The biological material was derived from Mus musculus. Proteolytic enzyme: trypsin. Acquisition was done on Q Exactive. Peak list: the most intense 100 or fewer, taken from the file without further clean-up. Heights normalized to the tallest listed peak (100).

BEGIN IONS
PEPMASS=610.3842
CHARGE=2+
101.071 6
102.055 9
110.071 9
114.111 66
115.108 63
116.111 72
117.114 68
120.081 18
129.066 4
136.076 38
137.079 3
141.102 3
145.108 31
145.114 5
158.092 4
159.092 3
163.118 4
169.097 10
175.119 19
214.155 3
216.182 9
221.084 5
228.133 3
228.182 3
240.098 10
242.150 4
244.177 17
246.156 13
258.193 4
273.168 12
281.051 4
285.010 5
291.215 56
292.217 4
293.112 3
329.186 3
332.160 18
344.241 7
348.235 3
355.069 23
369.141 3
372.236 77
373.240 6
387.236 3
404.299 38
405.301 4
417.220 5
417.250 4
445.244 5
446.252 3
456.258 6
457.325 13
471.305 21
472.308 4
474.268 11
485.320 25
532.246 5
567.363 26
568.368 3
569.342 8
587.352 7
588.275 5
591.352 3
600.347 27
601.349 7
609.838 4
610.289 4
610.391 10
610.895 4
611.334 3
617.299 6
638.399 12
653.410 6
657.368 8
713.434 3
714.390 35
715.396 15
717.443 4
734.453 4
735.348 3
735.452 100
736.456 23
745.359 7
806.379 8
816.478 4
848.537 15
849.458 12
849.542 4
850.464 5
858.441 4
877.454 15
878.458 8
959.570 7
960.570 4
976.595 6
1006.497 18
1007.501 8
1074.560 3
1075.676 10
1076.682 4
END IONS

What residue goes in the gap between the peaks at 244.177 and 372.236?
Between the peaks lies a gap of 128.059, matching glutamine (Q), for which the residue mass is 128.059.

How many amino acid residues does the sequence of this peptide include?
Peptide length = 8 residues.

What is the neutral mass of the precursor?
Evaluating 2 × (m/z − 1.00728) gives 1218.754 Da.

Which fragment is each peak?
735.452 y5, 372.236 b2, 116.111 reporter, 117.114 reporter, 114.111 reporter, 115.108 reporter, 291.215 y1, 404.299 y2, 136.076 Imm-Y, 145.108 cleaved tag, 567.363 y3, 485.320 b3, 736.456 y5 iso1, 332.160 internal PAY, 244.177 b1, 848.537 y6, 457.325 a3, 638.399 y4, 169.097 internal PA, 216.182 a1, 959.570 y7-NH3, 344.241 a2, 653.410 b5, 373.240 b2 iso1, 101.071 Imm-Q, 976.595 y7, 445.244 internal LPAY, 960.570 y7-NH3 iso1, 405.301 y2 iso1, 816.478 b6, 242.150 internal QL, 292.217 y1 iso1, 849.542 y6 iso1, 214.155 internal QL-CO, 137.079 Imm-Y iso1, 141.102 internal PA-CO, 568.368 y3 iso1

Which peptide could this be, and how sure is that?
[iTRAQ4plex]-VQLPAYLK[iTRAQ4plex]
Certainty: 99%

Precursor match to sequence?
We calculate m/z 610.3863, so the error is -3.4 ppm.

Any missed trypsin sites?
None were missed.